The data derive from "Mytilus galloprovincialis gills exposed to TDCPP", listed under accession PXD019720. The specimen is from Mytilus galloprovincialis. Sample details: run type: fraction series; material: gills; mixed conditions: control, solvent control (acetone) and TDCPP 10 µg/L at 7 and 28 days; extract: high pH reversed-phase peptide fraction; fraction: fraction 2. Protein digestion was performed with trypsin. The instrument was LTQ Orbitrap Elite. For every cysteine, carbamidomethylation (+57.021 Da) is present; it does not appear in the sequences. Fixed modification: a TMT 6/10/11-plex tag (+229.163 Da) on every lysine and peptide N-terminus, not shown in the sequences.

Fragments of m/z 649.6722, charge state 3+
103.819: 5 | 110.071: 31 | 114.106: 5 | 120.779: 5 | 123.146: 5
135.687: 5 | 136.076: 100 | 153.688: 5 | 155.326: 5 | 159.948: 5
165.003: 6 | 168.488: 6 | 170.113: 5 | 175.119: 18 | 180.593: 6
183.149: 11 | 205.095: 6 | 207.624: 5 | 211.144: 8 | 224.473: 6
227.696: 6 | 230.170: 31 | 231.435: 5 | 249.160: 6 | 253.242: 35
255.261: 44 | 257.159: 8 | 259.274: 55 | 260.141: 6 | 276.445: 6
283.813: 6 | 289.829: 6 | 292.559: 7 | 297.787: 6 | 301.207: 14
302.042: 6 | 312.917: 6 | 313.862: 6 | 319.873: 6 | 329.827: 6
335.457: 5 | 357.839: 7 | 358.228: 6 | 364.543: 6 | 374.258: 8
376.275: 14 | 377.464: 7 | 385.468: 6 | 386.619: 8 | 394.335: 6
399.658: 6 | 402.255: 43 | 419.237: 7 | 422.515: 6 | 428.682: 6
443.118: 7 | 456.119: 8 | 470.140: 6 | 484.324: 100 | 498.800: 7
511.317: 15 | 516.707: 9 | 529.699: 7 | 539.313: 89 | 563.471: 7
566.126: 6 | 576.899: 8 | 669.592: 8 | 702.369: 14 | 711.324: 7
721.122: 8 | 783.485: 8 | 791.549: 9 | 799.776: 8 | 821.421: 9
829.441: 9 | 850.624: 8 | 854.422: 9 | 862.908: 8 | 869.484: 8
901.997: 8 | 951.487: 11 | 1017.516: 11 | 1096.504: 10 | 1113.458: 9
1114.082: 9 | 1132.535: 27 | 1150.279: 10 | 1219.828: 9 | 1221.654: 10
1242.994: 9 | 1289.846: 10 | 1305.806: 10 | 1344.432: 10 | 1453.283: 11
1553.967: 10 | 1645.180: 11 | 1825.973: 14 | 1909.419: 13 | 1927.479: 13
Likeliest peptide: ATHYLDTSTEDPIVR 99%
PTMs: only the fixed ones
Monoisotopic mass: 1945.9948 Da
Cleavages seen: 8 of 14
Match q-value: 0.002
Source protein: Cullin 3 (MGAL_10B033230, A0A8B6EPH2)
Residues: 244-258
Protein's organism: Mytilus galloprovincialis
Peaks accounted for: 110.071: imm. H | 136.076: imm. Y | 175.119: y1 | 230.170: whole tag | 257.159: y2-NH3 | 301.207: b1 | 374.258: a2 | 402.255: b2 | 484.324: y4 | 511.317: a3 | 539.313: b3 | 702.369: b4 | 829.441: y7 | 1017.516: y9